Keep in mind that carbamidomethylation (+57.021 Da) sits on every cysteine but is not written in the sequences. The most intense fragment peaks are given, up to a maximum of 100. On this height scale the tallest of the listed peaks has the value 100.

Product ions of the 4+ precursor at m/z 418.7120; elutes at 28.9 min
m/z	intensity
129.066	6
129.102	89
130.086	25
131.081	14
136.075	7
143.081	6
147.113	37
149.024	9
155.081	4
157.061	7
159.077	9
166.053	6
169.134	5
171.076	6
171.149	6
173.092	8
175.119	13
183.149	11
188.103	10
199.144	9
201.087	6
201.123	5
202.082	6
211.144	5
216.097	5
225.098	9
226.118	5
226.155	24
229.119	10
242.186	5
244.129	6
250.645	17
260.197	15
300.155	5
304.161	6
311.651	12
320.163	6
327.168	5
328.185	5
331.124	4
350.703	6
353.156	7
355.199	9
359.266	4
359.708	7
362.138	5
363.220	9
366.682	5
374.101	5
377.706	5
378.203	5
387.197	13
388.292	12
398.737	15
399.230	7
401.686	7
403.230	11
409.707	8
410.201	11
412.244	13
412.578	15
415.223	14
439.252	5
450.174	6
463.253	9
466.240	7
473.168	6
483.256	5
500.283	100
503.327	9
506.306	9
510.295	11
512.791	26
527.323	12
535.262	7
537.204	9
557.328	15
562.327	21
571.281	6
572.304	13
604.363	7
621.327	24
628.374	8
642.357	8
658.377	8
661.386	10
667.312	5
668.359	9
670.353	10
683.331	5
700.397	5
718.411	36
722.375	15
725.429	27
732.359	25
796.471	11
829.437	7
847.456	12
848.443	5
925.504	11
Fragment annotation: 147.113 y1 +K, 260.197 y2 +I, 388.292 y3 +K, 604.363 y5 +TD, 661.386 y6 +G, 718.411 y7 +G, 359.708 y7 2+, 847.456 y8 +E, 202.082 b2 +SN, 667.312 b6, 129.102 y1-H2O, 130.086 y1-NH3, 242.186 y2-H2O, 700.397 y7-H2O, 350.703 y7-H2O 2+, 829.437 y8-H2O, 415.223 y8-H2O 2+, 537.204 b5-NH3
Possible peptides: {"SNSHQISAEGGTDKIK": "99%"}
Calculated mass: 1670.8224 Da; Mass error: -2.1 ppm; Share of listed intensity explained: 26%; Bonds covered: 9 of 15; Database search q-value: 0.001; Source protein: TonB-dependent receptor, plug (PBR_0363, D8DY14); Protein's organism: Segatella baroniae; Termini: one end was not made by the enzyme; Order not fixed by the main ion series: S1-N2, S3-I6, S7-A8, T12-D13

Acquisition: Taxonomy: Segatella baroniae B14. The sample: strain: B14; material: cells; medium: M2-B. Proteolysis: trypsin. MS2 spectra: HCD, acquired on Q Exactive HF.